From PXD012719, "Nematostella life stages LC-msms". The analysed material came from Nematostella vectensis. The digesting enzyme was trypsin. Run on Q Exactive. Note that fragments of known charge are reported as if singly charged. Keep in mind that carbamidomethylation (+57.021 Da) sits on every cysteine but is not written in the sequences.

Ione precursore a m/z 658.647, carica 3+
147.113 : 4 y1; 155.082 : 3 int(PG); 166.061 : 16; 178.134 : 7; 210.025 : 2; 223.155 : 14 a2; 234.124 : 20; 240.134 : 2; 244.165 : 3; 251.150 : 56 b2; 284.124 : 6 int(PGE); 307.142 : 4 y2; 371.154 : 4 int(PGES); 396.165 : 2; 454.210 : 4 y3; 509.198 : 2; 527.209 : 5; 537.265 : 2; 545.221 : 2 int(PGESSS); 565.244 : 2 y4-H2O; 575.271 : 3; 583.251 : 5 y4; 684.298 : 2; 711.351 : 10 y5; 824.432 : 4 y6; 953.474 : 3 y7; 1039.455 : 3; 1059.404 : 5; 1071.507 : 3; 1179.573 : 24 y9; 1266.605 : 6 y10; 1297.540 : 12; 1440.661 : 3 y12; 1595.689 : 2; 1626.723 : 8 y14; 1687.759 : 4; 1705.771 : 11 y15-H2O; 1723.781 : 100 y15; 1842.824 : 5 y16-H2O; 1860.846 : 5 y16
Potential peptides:
#1 LHPGESSSPEEIKEFCK (0.99)
Calculated monoisotopic mass: 1972.9200 Da; Cleavages seen: 13 of 16; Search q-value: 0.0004; Species: Nematostella vectensis